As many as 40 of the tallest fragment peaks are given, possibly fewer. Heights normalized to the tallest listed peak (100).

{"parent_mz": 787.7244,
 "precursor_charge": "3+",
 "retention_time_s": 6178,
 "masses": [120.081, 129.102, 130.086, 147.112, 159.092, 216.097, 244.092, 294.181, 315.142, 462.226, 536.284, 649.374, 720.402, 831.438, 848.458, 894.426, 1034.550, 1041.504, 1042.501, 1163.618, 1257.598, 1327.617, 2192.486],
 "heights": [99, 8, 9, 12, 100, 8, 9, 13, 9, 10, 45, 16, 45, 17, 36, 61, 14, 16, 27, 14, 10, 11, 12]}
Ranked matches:
- VIDHSVENFASGAWQALGNAFK	90%
Elemental formula: C107H157N29O32
Precursor error: -1.5 ppm
Bond coverage: 9 of 21
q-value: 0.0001
Organism: Solanum lycopersicum
Neutral mass: 2360.151 Da
Residues whose order the peaks leave open: V1-N8, A10-A13, G18-A20
Fragment annotation:
m/z 159.09: imm(W)
m/z 120.08: imm(F)
m/z 894.43: b8
m/z 536.28: y5
m/z 720.40: y7
m/z 848.46: y8
m/z 831.44: y8-17
m/z 649.37: y6
m/z 1041.50: b9
m/z 1034.55: y9
m/z 294.18: y2
m/z 147.11: y1
m/z 1327.62: b13
m/z 462.23: y4-17
m/z 130.09: y1-17
m/z 244.09: int EN
m/z 315.14: int WQ
m/z 129.10: y1-18
m/z 216.10: int ASG

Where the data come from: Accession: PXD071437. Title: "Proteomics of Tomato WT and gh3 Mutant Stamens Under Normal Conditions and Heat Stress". The sample was taken from Solanum lycopersicum. The sample: strain: Micro-Tom; material: stamens from 10 mm floral buds. Proteolytic enzyme: trypsin. Instrument for these spectra: Q Exactive.